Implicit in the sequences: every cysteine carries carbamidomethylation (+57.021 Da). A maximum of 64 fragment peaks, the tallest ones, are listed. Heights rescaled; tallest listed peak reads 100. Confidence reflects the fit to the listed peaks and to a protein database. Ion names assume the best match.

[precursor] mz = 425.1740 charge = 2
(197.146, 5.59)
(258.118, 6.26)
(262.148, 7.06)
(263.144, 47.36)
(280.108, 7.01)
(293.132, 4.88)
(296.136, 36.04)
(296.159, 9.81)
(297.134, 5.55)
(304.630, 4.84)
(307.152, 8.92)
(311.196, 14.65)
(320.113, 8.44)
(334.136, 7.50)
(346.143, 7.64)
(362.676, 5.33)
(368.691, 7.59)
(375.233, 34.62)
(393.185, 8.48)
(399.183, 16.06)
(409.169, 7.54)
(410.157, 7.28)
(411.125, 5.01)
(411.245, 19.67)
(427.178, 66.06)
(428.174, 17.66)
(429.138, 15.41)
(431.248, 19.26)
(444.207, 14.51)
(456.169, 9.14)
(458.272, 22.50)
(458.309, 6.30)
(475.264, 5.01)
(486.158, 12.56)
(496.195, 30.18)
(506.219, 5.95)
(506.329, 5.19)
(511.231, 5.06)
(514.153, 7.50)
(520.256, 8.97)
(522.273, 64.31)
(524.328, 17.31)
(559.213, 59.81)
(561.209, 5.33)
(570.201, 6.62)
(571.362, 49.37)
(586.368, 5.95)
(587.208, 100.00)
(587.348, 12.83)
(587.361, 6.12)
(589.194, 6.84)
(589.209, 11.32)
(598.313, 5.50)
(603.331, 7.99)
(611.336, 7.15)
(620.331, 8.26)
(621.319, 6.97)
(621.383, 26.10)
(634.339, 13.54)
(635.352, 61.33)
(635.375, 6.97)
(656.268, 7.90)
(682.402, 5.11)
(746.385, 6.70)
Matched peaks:
263.14	y2+
296.14	b3+
346.14	y5++
399.18	a4+
409.17	b4-H2O+
427.18	b4+
429.14	int. HMC
486.16	int. GHMC
559.21	a5+
587.21	b5+
Best match: TGHMCPF [moderate]
Neutral mass: 848.333 Da

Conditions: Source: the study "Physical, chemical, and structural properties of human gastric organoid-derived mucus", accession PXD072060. The study's record names Homo sapiens and Sus scrofa domesticus. The digest was prepared with trypsin. The instrument used was Bruker Daltonics timsTOF series.